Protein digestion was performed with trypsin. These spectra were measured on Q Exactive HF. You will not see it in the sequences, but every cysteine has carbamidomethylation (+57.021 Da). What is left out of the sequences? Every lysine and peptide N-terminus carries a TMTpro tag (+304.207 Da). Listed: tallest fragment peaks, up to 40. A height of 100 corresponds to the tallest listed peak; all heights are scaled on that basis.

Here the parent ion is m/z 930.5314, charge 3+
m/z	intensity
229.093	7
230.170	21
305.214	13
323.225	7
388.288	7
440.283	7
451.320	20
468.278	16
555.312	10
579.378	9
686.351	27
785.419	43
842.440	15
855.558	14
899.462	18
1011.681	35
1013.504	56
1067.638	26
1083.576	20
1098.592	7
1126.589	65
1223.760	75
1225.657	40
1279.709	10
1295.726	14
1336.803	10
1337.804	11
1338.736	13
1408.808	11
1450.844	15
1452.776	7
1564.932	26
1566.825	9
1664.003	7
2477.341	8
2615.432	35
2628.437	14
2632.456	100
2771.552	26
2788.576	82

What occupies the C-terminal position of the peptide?
Lysine (K).

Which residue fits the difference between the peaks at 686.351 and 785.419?
gap=99.068; residue=valine (V); residue mass=99.068

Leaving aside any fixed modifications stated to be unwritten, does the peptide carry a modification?
No, none.

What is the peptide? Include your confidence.
YSMVGGNLVINNPDKQK, probability 99%

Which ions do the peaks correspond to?
451.320 y1; 579.378 y2; 1011.681 y3; 1223.760 y5; 1337.804 y6; 1564.932 y8; 1664.003 y9; 468.278 b1; 555.312 b2; 686.351 b3; 785.419 b4; 842.440 b5; 899.462 b6; 1013.504 b7; 1126.589 b8; 1225.657 b9; 1338.736 b10; 1452.776 b11; 1566.825 b12; 440.283 a1; 1098.592 a8; 229.093 NN internal; 305.214 tag ion